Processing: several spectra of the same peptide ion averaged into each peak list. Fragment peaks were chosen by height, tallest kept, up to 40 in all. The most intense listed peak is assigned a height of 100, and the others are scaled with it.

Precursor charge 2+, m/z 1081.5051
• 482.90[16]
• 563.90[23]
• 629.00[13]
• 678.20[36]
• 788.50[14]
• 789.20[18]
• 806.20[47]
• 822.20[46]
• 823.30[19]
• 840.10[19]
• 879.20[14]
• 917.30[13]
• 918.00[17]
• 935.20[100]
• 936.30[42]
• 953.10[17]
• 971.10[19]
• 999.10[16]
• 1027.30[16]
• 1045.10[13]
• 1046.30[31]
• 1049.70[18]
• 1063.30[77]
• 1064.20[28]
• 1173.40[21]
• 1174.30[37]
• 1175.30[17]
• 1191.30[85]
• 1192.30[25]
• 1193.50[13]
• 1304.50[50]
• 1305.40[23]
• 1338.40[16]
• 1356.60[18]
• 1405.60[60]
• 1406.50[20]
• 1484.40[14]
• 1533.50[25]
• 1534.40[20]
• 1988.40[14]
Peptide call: EEELQQTLQQEQNM(ox)LER
How sure: almost certain, 99%
Not ruled out: none
Modifications: oxidation on M14
Molecular formula: C87H144N26O36S
Protein match: Plectin (Plec, P30427)
Residues: 2202-2218
Labelled peaks:
• 482.90[16] "b4-H2O+"
• 563.90[23] "y4+"
• 629.00[13] "b5+"
• 678.20[36] "y5+"
• 788.50[14] "none"
• 789.20[18] "y6-NH3+"
• 806.20[47] "y6+"
• 822.20[46] "y13-H2O++"
• 823.30[19] "none"
• 840.10[19] "b7-H2O+"
• 879.20[14] "none"
• 917.30[13] "y7-H2O+"
• 918.00[17] "none"
• 935.20[100] "y7+"
• 936.30[42] "y7+ 13C"
• 953.10[17] "b8-H2O+"
• 971.10[19] "b8+"
• 999.10[16] "none"
• 1027.30[16] "none"
• 1045.10[13] "none"
• 1046.30[31] "y8-NH3+"
• 1049.70[18] "none"
• 1063.30[77] "y8+"
• 1064.20[28] "y8+ 13C"
• 1173.40[21] "y9-H2O+"
• 1174.30[37] "y9-NH3+"
• 1175.30[17] "y9-NH3+ 13C"
• 1191.30[85] "y9+"
• 1192.30[25] "y9+ 13C"
• 1193.50[13] "none"
• 1304.50[50] "y10+"
• 1305.40[23] "y10+ 13C"
• 1338.40[16] "b11-H2O+"
• 1356.60[18] "b11+"
• 1405.60[60] "y11+"
• 1406.50[20] "y11+ 13C"
• 1484.40[14] "b12+"
• 1533.50[25] "y12+"
• 1534.40[20] "y12+ 13C"
• 1988.40[14] "none"

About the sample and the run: Taxonomy: Rattus norvegicus. Fragmentation = CID. Fragment m/z values are accurate only to about 0.5.